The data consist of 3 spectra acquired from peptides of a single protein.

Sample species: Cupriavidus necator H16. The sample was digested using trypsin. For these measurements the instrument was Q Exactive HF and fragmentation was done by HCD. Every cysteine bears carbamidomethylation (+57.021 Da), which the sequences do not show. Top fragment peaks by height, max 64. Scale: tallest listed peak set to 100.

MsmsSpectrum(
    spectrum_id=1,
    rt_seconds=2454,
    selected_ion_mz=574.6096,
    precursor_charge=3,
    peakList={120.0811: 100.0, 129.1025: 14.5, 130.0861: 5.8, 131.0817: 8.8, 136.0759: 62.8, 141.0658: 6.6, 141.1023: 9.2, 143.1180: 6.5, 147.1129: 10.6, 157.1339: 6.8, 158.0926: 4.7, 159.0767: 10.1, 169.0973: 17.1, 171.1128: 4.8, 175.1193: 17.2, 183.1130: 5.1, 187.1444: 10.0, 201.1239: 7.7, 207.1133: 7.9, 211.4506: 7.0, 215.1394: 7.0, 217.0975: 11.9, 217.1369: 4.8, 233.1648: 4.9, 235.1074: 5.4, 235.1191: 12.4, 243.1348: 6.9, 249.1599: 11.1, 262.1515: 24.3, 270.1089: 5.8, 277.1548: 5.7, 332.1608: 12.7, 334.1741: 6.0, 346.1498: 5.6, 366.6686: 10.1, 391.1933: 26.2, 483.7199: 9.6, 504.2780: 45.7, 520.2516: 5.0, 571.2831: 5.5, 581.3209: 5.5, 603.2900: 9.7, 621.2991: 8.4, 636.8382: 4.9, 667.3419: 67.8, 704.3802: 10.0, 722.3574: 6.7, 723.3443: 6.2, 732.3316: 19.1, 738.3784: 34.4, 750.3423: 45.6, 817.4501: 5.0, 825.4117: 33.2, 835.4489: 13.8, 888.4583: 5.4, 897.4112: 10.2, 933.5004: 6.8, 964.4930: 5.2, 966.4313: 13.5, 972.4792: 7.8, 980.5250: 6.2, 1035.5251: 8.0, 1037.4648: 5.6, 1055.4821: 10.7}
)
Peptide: HPEVGTEFSAYLESR
Est. probability: 0.99
Peak annotations: 120.0811 (imm(F)); 667.3419 (y5); 136.0759 (imm(Y)); 504.2780 (y4); 750.3423 (b7); 738.3784 (y6); 825.4117 (y7); 391.1933 (y3); 262.1515 (y2); 732.3316 (b7-H2O); 175.1193 (y1); 966.4313 (b9-H2O); 235.1191 (b2); 217.0975 (FS-H2O internal); 249.1599 (YL-CO internal); 1055.4821 (b10); 897.4112 (b8); 159.0767 (GT internal); 366.6686 (b7-H2O^2+); 603.2900 (b6-H2O); 483.7199 (b9-H2O^2+); 131.0817 (GT-CO internal); 621.2991 (b6); 207.1133 (FS-CO internal); 972.4792 (y8); 215.1394 (LE-CO internal); 243.1348 (LE internal); 141.0658 (GT-H2O internal); 334.1741 (y5^2+); 277.1548 (YL internal); 1037.4648 (b10-H2O); 346.1498 (b3-H2O); 235.1074 (FS internal); 520.2516 (b5); 158.0926 (y1-NH3)

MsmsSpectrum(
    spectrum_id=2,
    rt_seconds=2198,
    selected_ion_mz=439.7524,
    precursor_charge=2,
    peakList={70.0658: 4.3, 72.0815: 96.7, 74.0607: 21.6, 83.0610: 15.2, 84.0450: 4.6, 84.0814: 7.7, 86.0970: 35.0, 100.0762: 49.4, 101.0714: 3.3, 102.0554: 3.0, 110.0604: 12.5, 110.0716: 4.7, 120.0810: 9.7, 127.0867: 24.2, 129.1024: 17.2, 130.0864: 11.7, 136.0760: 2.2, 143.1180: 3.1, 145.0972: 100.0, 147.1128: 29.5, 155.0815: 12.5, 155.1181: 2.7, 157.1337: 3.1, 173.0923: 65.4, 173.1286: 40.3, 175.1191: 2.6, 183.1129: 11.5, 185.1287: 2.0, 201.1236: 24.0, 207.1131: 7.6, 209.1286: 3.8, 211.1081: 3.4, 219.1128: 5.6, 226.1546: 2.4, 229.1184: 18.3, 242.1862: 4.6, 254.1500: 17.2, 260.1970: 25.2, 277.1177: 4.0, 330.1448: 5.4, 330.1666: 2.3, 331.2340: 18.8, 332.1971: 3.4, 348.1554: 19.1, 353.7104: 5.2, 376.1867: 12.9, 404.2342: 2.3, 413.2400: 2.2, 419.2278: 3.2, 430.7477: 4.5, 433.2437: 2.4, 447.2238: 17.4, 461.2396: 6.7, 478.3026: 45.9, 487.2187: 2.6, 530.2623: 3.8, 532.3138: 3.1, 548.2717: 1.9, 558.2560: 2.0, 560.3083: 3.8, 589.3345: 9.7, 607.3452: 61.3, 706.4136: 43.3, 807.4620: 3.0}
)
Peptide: ATVEFALK
Est. probability: 0.99
Peak annotations: 145.0972 (a2); 72.0815 (imm(V)); 173.0923 (b2); 607.3452 (y5); 478.3026 (y4); 706.4136 (y6); 173.1286 (TV-CO internal); 86.0970 (imm(L/I)); 147.1128 (y1); 260.1970 (y2); 201.1236 (TV internal); 74.0607 (imm(T)); 348.1554 (EFA internal); 331.2340 (y3); 229.1184 (VE internal); 447.2238 (VEFA internal); 129.1024 (y1-H2O); 254.1500 (b3-H2O); 376.1867 (VEF internal); 155.0815 (b2-H2O); 130.0864 (y1-NH3); 183.1129 (TV-H2O internal); 120.0810 (imm(F)); 589.3345 (y5-H2O); 84.0814 (imm(K-NH3)); 461.2396 (EFAL internal); 219.1128 (FA internal); 330.1448 (EFA-H2O internal); 353.7104 (y6^2+); 84.0450 (imm(E-H2O)); 242.1862 (y2-H2O); 430.7477 (prec-H2O^2+); 277.1177 (EF internal); 530.2623 (b5-H2O); 332.1971 (FAL internal); 211.1081 (VE-H2O internal); 157.1337 (AL-CO internal); 102.0554 (imm(E)); 807.4620 (y7); 330.1666 (TVE internal); 404.2342 (y7^2+); 185.1287 (AL internal); 548.2717 (b5)

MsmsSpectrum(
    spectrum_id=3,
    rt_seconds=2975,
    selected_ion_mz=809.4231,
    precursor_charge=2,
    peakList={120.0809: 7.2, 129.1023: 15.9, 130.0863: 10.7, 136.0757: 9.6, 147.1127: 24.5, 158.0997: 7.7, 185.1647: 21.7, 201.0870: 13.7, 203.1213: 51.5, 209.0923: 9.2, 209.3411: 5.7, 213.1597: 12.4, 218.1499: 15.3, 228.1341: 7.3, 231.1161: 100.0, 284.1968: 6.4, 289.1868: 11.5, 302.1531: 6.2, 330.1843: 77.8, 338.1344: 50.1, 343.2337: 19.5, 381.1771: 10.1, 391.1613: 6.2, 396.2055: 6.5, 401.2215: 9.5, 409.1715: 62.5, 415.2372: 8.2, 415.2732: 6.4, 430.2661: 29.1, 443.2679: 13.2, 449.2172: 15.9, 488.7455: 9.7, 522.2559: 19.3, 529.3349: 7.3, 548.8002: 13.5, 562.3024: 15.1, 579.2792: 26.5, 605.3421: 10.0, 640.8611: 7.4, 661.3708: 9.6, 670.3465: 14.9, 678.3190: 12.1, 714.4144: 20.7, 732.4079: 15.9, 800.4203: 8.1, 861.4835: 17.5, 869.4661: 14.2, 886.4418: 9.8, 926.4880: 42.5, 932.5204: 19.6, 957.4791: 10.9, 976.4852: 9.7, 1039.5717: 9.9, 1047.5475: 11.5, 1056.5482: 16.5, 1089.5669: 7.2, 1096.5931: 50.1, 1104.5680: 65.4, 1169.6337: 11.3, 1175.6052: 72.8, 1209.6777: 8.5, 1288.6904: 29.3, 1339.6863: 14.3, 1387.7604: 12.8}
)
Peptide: [Gln->pyro-Glu]-QPEALGLGHAVLCAAK
Est. probability: 0.99
Peak annotations: 409.1715 (b4); 338.1344 (b3); 1096.5931 (y11); 926.4880 (y9); 579.2792 (b6); 147.1127 (y1); 522.2559 (b5); 1056.5482 (b11); 732.4079 (y7); 129.1023 (y1-H2O); 449.2172 (y4); 218.1499 (y2); 562.3024 (y5); 869.4661 (y8); 548.8002 (y11^2+); 289.1868 (y3); 1169.6337 (b12); 957.4791 (b10); 130.0863 (y1-NH3); 381.1771 (a4); 605.3421 (y12^2+); 1039.5717 (y10); 886.4418 (b9); 661.3708 (y6); 209.0923 (b2); 1209.6777 (y12); 800.4203 (prec-H2O^2+); 640.8611 (y13^2+); 228.1341 (GLG internal); 284.1968 (LGL internal); 391.1613 (b4-H2O)
Apparently also in the isolation window: MVVIAGDAFGQVSPVK (2+), giving 231.1161 (b2); 330.1843 (b3); 343.2337 (y3); 430.2661 (y4); 443.2679 (b4); 529.3349 (y5); 714.4144 (y7); 861.4835 (y8); 932.5204 (y9); 1047.5475 (y10); 1104.5680 (y11); 1175.6052 (y12); 1288.6904 (y13); 1387.7604 (y14)

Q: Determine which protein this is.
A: UTP--glucose-1-phosphate uridylyltransferase (galU, Q0K840).

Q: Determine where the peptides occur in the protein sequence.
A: QPEALGLGHAVLCAAK (106-121), ATVEFALK (266-273), HPEVGTEFSAYLESR (274-288).

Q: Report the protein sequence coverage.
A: 39 of 296 residues covered (13%).